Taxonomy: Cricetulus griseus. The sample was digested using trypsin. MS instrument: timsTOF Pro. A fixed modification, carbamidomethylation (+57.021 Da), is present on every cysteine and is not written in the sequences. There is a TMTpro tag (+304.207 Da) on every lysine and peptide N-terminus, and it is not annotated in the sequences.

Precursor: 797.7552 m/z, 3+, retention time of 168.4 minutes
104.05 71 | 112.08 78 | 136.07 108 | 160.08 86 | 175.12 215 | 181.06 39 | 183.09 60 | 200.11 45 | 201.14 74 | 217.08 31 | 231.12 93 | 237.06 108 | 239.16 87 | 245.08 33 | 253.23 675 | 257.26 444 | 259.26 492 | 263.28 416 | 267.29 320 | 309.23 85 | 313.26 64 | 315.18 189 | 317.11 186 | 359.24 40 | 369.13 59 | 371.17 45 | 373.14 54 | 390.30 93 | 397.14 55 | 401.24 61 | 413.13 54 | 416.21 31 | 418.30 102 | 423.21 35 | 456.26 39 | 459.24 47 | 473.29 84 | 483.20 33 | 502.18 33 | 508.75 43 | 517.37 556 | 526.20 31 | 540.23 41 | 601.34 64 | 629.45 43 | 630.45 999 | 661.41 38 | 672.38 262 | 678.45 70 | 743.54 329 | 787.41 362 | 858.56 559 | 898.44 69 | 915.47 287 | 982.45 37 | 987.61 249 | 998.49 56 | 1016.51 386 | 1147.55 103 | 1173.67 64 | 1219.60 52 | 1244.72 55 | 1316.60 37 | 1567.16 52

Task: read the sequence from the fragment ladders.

Precursor m/z = 797.7552, charge = 3+, neutral mass = 2390.244 Da.

The y series goes from the C-terminus, and its starting value is water plus a proton (19.018):
y1 175.12: +156.10 = R
y3 359.24: +184.12 = maybe A + L/I; order not shown
y4 473.29: +114.05 = N
y5 601.34: +128.05 = Q
y6 672.38: +71.04 = A
y7 787.41: +115.03 = D
y8 915.47: +128.06 = Q
y9 1016.51: +101.04 = T
y10 1147.55: +131.04 = M
From the last y ion up to MH+: 1243.70 = an unresolved gap

b series | from N-terminus | start H+ (1.007):
b1 418.30: +417.29 = L/I with the terminal +304.21
b2 517.37: +99.07 = V
b3 630.45: +113.08 = L/I
b4 743.54: +113.09 = L/I
b5 858.56: +115.02 = D
b6 987.61: +129.05 = E
b? 1173.67: +186.06 = maybe W, or A + D, or E + G; order not shown
b? 1244.72: +71.05 = A

Together the steps give LVLLDE(186.06 Da)AMTQDAQN(184.12 Da)R, with each open stretch written as its mass. Each L may be isoleucine.

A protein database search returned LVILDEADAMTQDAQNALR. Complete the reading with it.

AD accounts for the 186.06 gap (calc. 186.064).
AL accounts for the 184.12 gap (calc. 184.121).
Whole peptide: calculated 2390.244 Da, measured 2390.244.

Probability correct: 0.99
Annotation: immonium M 104.05 | y1 175.12 | internal DE-CO 217.08 | internal DE 245.08 | y3 359.24 | a1 390.30 | b1 418.30 | y4-NH3 456.26 | y4 473.29 | y9^2+ 508.75 | b2 517.37 | y5 601.34 | b3 630.45 | y6 672.38 | b4 743.54 | y7 787.41 | b5 858.56 | y8-NH3 898.44 | y8 915.47 | b6 987.61 | y9-H2O 998.49 | y9 1016.51 | y10 1147.55 | b8 1173.67 | b9 1244.72 | y12-NH3 1316.60